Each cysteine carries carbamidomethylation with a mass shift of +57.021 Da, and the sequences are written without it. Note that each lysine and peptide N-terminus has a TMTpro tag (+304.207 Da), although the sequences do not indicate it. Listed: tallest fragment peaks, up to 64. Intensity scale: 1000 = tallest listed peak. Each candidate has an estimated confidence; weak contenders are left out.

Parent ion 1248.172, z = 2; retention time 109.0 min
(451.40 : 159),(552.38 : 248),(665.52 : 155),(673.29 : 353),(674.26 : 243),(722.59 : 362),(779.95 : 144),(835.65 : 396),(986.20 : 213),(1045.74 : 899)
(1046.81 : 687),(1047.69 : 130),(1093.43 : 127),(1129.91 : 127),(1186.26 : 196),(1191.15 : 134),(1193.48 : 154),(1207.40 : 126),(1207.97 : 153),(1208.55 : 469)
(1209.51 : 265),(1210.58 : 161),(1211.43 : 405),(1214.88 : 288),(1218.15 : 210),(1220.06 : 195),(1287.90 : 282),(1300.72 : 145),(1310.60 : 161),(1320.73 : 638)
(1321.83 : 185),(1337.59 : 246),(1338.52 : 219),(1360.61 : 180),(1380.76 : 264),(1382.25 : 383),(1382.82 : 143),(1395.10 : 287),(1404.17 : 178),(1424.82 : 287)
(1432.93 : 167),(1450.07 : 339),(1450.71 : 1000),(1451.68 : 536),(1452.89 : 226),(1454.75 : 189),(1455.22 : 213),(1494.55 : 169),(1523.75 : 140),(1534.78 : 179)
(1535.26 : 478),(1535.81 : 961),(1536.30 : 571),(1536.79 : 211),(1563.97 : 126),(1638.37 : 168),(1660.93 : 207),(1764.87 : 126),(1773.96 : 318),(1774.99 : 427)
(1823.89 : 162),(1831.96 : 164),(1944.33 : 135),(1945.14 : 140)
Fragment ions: {"1450.71": "b10", "1045.74": "y7", "1046.81": "y7 isotope", "1451.68": "b10 isotope", "1208.55": "b8", "1774.99": "b13 isotope", "835.65": "y5", "722.59": "y4", "1773.96": "b13", "1287.90": "y9", "1209.51": "b8 isotope", "552.38": "y2", "1337.59": "b9", "1338.52": "b9 isotope", "986.20": "y15++", "1660.93": "b12", "1823.89": "y14", "451.40": "y1", "665.52": "y3", "1093.43": "b7"}
Likeliest peptide: YGFSCSSDELPILGLTK (confident)
Mods: only the fixed ones
Explained intensity: 41%
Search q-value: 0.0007
Observed mass: 2494.329 Da
Termini: one end was not made by the enzyme
Order not shown by the fragments: Y1-G2, S4-S7, P11-I12

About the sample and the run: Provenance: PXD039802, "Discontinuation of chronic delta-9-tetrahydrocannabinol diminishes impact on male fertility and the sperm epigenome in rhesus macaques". The origin of the sample is Macaca mulatta. Adult male rhesus macaques consumed daily THC edibles with stepwise dose increases, then stopped THC; each animal served as its own control. Seminal fluid was sampled before THC, at moderate and heavy THC doses, and after discontinuation, and compared by TMT quantitative proteomics. Sample details: run type: fraction series; material: seminal fluid; mixed conditions: pre-THC, moderate THC, heavy THC and post-discontinuation samples plus pooled reference. enzyme=trypsin. Spectrometer: Orbitrap Fusion. Expect fragment mass errors of up to 0.5 m/z.